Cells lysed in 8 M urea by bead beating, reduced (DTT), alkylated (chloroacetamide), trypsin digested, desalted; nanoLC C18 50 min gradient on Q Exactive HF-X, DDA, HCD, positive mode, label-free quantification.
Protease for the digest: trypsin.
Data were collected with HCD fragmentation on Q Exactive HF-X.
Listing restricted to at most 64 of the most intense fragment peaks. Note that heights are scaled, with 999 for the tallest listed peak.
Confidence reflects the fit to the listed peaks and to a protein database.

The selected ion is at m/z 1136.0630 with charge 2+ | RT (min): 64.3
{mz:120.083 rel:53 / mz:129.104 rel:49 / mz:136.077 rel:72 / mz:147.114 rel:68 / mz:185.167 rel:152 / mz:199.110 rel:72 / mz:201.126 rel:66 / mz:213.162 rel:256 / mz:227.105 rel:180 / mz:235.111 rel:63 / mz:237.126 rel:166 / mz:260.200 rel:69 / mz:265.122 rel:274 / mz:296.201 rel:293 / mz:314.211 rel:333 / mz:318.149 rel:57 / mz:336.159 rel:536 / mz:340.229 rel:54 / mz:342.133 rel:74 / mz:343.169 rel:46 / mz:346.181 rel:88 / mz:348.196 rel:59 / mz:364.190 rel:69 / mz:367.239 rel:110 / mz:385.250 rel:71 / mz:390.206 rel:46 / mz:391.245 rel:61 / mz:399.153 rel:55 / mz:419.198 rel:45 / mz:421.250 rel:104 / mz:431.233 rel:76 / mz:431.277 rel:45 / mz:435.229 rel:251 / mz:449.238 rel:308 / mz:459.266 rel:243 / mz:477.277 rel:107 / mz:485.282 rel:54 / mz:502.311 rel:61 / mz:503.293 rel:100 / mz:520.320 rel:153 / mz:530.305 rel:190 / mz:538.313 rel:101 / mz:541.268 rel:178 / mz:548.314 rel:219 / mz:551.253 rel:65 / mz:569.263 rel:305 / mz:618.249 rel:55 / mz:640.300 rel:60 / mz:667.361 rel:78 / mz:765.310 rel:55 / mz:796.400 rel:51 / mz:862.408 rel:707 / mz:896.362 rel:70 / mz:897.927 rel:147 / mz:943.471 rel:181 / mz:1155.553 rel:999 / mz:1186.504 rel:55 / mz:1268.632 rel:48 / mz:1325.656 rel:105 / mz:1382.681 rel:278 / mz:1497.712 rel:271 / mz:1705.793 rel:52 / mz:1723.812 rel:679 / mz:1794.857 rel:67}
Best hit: LVTYAPEN[+0.9840]GGLPDFEEFMLK, 50% or LVTYAPEN[+0.9840]GGIPDFEEFMLK, 50%
Observed mass: 2270.111 Da
Matched peaks, assuming the first:
{mz:120.083 rel:53 ion:F immonium / mz:129.104 rel:49 ion:y1-H2O / mz:136.077 rel:72 ion:Y immonium / mz:147.114 rel:68 ion:y1 / mz:185.167 rel:152 ion:a2 / mz:199.110 rel:72 ion:internal PE-CO / mz:201.126 rel:66 ion:internal VT / mz:213.162 rel:256 ion:b2 / mz:227.105 rel:180 ion:internal PE / mz:235.111 rel:63 ion:internal YA / mz:237.126 rel:166 ion:internal TY-CO / mz:260.200 rel:69 ion:y2 / mz:265.122 rel:274 ion:internal TY / mz:296.201 rel:293 ion:b3-H2O / mz:314.211 rel:333 ion:b3 / mz:318.149 rel:57 ion:internal TYA-H2O / mz:336.159 rel:536 ion:internal TYA / mz:340.229 rel:54 ion:? / mz:342.133 rel:74 ion:internal PEN[+0.9840] / mz:343.169 rel:46 ion:? / mz:346.181 rel:88 ion:internal VTY-H2O / mz:348.196 rel:59 ion:? / mz:364.190 rel:69 ion:internal VTY / mz:367.239 rel:110 ion:? / mz:385.250 rel:71 ion:? / mz:390.206 rel:46 ion:? / mz:391.245 rel:61 ion:y3 / mz:399.153 rel:55 ion:internal PEN[+0.9840]G / mz:419.198 rel:45 ion:? / mz:421.250 rel:104 ion:? / mz:431.233 rel:76 ion:? / mz:431.277 rel:45 ion:? / mz:435.229 rel:251 ion:internal VTYA / mz:449.238 rel:308 ion:? / mz:459.266 rel:243 ion:b4-H2O / mz:477.277 rel:107 ion:b4 / mz:485.282 rel:54 ion:? / mz:502.311 rel:61 ion:? / mz:503.293 rel:100 ion:? / mz:520.320 rel:153 ion:a5 / mz:530.305 rel:190 ion:b5-H2O / mz:538.313 rel:101 ion:y4 / mz:541.268 rel:178 ion:? / mz:548.314 rel:219 ion:b5 / mz:551.253 rel:65 ion:? / mz:569.263 rel:305 ion:internal PEN[+0.9840]GGL / mz:618.249 rel:55 ion:internal PDFEE / mz:640.300 rel:60 ion:? / mz:667.361 rel:78 ion:y5 / mz:765.310 rel:55 ion:? / mz:796.400 rel:51 ion:y6 / mz:862.408 rel:707 ion:y15 2+ / mz:896.362 rel:70 ion:? / mz:897.927 rel:147 ion:y16 2+ / mz:943.471 rel:181 ion:y7 / mz:1155.553 rel:999 ion:y9 / mz:1186.504 rel:55 ion:? / mz:1268.632 rel:48 ion:y10 / mz:1325.656 rel:105 ion:y11 / mz:1382.681 rel:278 ion:y12 / mz:1497.712 rel:271 ion:y13 / mz:1705.793 rel:52 ion:y15-H2O / mz:1723.812 rel:679 ion:y15 / mz:1794.857 rel:67 ion:y16}